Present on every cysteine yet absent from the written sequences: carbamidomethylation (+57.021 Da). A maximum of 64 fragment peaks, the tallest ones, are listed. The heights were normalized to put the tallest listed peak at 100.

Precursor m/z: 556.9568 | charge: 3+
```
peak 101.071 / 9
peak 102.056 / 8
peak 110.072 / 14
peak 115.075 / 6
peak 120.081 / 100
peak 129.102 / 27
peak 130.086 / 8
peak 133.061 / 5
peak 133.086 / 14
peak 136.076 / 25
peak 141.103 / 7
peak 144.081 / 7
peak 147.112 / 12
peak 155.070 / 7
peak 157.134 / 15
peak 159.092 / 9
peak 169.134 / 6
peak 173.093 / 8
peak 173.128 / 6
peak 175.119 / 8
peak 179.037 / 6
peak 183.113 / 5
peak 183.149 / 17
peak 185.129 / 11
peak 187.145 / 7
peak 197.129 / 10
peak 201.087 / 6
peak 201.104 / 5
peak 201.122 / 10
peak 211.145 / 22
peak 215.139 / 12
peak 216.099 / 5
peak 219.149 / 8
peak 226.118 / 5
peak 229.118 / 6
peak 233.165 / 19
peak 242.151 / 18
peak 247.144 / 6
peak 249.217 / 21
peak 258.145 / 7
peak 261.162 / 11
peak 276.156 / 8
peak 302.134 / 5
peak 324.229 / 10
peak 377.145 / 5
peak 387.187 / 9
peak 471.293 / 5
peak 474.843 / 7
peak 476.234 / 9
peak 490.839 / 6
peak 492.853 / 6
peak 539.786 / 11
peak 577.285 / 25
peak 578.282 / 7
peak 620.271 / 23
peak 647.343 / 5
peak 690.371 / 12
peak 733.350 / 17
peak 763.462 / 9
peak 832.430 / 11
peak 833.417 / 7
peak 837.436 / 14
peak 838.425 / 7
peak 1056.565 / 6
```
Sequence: KDFNDLVFLTAEEK
Confidence: 0.99
Calculated monoisotopic mass: 1667.8407 Da
Bond coverage: 8 of 13
Measured neutral mass: 1667.849 Da
Assignments:
```
peak 101.071 / 9 none
peak 102.056 / 8 imm. E
peak 110.072 / 14 none
peak 115.075 / 6 none
peak 120.081 / 100 imm. F
peak 129.102 / 27 y1-H2O
peak 130.086 / 8 y1-NH3
peak 133.061 / 5 none
peak 133.086 / 14 none
peak 136.076 / 25 none
peak 141.103 / 7 none
peak 144.081 / 7 none
peak 147.112 / 12 y1
peak 155.070 / 7 none
peak 157.134 / 15 none
peak 159.092 / 9 none
peak 169.134 / 6 none
peak 173.093 / 8 none
peak 173.128 / 6 none
peak 175.119 / 8 none
peak 179.037 / 6 none
peak 183.113 / 5 none
peak 183.149 / 17 none
peak 185.129 / 11 none
peak 187.145 / 7 none
peak 197.129 / 10 none
peak 201.087 / 6 none
peak 201.104 / 5 none
peak 201.122 / 10 none
peak 211.145 / 22 none
peak 215.139 / 12 none
peak 216.099 / 5 none
peak 219.149 / 8 none
peak 226.118 / 5 b2-H2O
peak 229.118 / 6 none
peak 233.165 / 19 none
peak 242.151 / 18 none
peak 247.144 / 6 none
peak 249.217 / 21 none
peak 258.145 / 7 y2-H2O
peak 261.162 / 11 none
peak 276.156 / 8 y2
peak 302.134 / 5 TAE internal
peak 324.229 / 10 none
peak 377.145 / 5 DFN internal
peak 387.187 / 9 y3-H2O
peak 471.293 / 5 none
peak 474.843 / 7 none
peak 476.234 / 9 y4
peak 490.839 / 6 none
peak 492.853 / 6 none
peak 539.786 / 11 none
peak 577.285 / 25 y5
peak 578.282 / 7 none
peak 620.271 / 23 b5
peak 647.343 / 5 none
peak 690.371 / 12 y6
peak 733.350 / 17 b6
peak 763.462 / 9 none
peak 832.430 / 11 b7
peak 833.417 / 7 none
peak 837.436 / 14 y7
peak 838.425 / 7 none
peak 1056.565 / 6 none
```

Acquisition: Digestion was done with trypsin. Recorded with HCD fragmentation (instrument: Q Exactive).